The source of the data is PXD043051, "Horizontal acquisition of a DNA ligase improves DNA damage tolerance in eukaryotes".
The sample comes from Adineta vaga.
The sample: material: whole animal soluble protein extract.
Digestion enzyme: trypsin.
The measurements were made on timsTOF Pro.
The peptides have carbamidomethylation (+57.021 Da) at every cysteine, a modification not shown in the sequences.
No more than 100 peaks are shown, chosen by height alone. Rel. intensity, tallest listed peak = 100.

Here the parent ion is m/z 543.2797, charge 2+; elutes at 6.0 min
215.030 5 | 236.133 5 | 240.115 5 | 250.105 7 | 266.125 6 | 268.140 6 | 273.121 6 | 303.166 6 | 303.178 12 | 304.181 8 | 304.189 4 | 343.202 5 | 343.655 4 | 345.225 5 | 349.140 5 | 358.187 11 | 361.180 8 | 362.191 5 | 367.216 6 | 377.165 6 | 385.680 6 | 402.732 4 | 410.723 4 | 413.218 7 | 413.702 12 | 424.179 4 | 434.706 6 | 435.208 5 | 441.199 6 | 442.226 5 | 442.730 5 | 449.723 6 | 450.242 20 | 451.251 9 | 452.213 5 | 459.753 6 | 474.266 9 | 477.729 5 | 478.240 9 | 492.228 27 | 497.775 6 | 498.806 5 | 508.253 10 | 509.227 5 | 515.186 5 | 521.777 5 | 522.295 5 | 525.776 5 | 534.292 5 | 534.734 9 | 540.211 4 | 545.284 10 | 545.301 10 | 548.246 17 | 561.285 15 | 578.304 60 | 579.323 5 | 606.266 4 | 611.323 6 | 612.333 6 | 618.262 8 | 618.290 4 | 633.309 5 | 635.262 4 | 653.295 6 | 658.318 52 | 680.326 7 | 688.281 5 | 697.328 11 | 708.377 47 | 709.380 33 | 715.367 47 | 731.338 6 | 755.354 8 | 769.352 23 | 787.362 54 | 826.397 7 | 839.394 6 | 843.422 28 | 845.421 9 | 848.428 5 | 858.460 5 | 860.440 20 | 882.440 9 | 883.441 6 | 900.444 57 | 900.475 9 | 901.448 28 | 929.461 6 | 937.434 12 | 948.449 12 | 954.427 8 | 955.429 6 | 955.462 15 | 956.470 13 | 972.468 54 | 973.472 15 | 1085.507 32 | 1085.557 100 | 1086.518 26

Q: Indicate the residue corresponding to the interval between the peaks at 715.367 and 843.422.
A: With a residue mass of 128.059, glutamine (Q) matches the gap of 128.055.

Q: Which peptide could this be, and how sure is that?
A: IEQHQFQR [almost certain]

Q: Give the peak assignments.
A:
303.178 → y2
343.202 → a3
358.187 → y5++
413.702 → y6-NH3++
450.242 → y3
477.729 → y7-H2O++
508.253 → b4
561.285 → y4-NH3
578.304 → y4
715.367 → y5
826.397 → y6-NH3
843.422 → y6
972.468 → y7
973.472 → y7 iso1
1085.557 → precursor

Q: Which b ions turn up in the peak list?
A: b4.